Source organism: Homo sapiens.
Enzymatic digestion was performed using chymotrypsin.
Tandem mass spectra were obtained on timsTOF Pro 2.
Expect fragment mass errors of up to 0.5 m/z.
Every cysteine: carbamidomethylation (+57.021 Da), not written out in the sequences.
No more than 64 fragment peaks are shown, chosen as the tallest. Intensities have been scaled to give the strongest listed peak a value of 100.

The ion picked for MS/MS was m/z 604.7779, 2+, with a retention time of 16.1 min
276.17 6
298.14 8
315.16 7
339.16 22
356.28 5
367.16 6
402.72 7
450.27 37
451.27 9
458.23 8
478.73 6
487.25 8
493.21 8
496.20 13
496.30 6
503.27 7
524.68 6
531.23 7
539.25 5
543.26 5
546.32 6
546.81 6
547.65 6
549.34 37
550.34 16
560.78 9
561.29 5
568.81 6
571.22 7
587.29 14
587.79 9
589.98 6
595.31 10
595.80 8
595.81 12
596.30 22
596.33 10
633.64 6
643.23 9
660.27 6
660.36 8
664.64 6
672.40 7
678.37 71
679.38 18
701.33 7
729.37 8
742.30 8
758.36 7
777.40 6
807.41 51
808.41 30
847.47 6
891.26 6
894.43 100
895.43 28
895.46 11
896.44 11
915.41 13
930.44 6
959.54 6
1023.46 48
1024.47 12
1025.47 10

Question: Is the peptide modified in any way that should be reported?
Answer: None to report.

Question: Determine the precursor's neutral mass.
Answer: Applying (m/z − 1.00728) × 2 yields 1207.541 Da.

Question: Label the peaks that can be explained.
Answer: 894.43 (y7), 678.37 (y5), 807.41 (y6), 1023.46 (y8), 450.27 (y3), 549.34 (y4), 808.41 (y6 13C), 895.43 (y7 13C), 679.38 (y5 13C), 550.34 (y4 13C), 915.41 (b8), 595.81 (prec-18(2+)), 1024.47 (y8 13C), 451.27 (y3 13C), 643.23 (b6-17), 742.30 (b7-17), 298.14 (b3-17), 458.23 (b8(2+)), 315.16 (b3), 531.23 (b5), 660.27 (b6), 276.17 (y2-18)

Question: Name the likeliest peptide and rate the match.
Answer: ANESEEVRQF
Certainty: 99%

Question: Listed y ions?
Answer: y3, y4, y5, y6, y7 and y8.

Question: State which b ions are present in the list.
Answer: b3, b5, b6 and b8.

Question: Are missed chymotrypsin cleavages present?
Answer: No.

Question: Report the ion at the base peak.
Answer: Peak at m/z 894.43, assigned y7: the last 7 residues (SEEVRQF), charge 1+.